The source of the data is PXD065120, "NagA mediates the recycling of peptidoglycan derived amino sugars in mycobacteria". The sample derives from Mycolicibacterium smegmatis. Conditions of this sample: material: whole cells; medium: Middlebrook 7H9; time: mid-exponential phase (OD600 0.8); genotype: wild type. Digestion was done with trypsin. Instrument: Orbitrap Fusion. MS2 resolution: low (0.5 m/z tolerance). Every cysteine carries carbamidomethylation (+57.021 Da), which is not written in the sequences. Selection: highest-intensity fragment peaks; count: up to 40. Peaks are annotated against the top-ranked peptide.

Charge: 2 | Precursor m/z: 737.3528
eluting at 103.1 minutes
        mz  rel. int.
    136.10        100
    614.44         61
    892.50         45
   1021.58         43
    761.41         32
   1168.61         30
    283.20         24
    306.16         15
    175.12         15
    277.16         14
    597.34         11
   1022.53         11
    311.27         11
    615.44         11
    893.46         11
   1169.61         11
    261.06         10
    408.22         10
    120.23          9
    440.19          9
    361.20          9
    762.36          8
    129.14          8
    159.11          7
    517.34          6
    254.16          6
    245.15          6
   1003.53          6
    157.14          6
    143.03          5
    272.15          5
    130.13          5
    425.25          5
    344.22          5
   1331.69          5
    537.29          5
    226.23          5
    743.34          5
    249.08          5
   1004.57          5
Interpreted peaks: imm F at 120.23; imm Y at 136.10; b2+ at 143.03; y1-H2O+ at 157.14; imm W at 159.11; y1+ at 175.12; b3+ at 306.16; y2-NH3+ at 344.22; y2+ at 361.20; a4+ at 425.25; y4+ at 517.34; y5-NH3+ at 597.34; y5+ at 614.44; y5+ M+1 at 615.44; y6+ at 761.41; y6+ M+1 at 762.36; y7+ at 892.50; y7+ M+1 at 893.46; y8-H2O+ at 1003.53; y8+ at 1021.58; y8+ M+1 at 1022.53; y9+ at 1168.61; y9+ M+1 at 1169.61; y10+ at 1331.69
Best candidate: AAYFEMFPGVWR (prob. 0.99)
PTMs: none
Formula: C72H96N16O16S
Theoretical neutral mass: 1472.6911 Da
Error: -0.0 ppm
Bonds covered: 9 of 11
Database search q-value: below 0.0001
Source protein: Acetoacetyl-CoA synthase (MSMEG_6024, A0R511)
Protein positions: 482-493
Taxon: Mycolicibacterium smegmatis
Measured neutral mass: 1472.691 Da